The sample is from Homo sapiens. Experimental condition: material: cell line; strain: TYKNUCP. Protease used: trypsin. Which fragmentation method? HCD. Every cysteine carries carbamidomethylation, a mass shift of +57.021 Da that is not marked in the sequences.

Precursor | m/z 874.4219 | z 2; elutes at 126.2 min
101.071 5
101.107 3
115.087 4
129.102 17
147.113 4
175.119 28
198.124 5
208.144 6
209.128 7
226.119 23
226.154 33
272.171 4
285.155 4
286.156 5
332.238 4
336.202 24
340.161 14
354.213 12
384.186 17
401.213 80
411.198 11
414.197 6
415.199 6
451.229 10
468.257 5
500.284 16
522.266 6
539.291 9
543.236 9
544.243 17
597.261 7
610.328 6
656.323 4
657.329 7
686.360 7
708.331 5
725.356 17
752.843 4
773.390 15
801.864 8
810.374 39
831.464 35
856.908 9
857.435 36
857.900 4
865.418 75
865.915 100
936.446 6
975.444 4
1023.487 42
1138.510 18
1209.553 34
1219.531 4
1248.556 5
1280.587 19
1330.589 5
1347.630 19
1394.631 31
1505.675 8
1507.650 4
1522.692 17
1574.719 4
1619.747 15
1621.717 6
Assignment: KPQNAADSYSWVPER
Chance of being right: 0.99
Alternatives: -
Modifications: none | Formula: C77H114N22O25 | Monoisotopic mass: 1746.8325 Da | Precursor mass error: -1.9 ppm | Cleavages seen: 13 of 14 | Protein: Complement component C1q receptor (CD93, Q9NPY3) | Location: 620-634 | Observed mass: 1746.829 Da | Residues whose order the peaks leave open: P13-E14
Fragment assignments: 175.119: y1, 401.213: y3, 500.284: y4, 686.360: y5, 773.390: y6, 936.446: y7, 1023.487: y8, 1138.510: y9, 1209.553: y10, 1280.587: y11, 1394.631: y12, 1522.692: y13, 1619.747: y14, 810.374: y14++, 226.154: b2, 354.213: b3, 468.257: b4, 539.291: b5, 610.328: b6, 725.356: b7, 975.444: b9, 1248.556: b11, 1347.630: b12, 384.186: y3-NH3, 1505.675: y13-NH3, 752.843: y13-H2O++, 801.864: y14-NH3++, 208.144: b2-H2O, 209.128: b2-NH3, 336.202: b3-H2O, 451.229: b4-NH3, 522.266: b5-NH3, 708.331: b7-NH3, 1330.589: b12-NH3, 101.107: a1, 865.418: prec-H2O++, 865.915: prec-NH3++, 198.124: int(PQ-CO), 226.119: int(PQ), 286.156: int(WV), 340.161: int(PQN), 411.198: int(PQNA), 597.261: int(PQNAAD), 101.071: immonium Q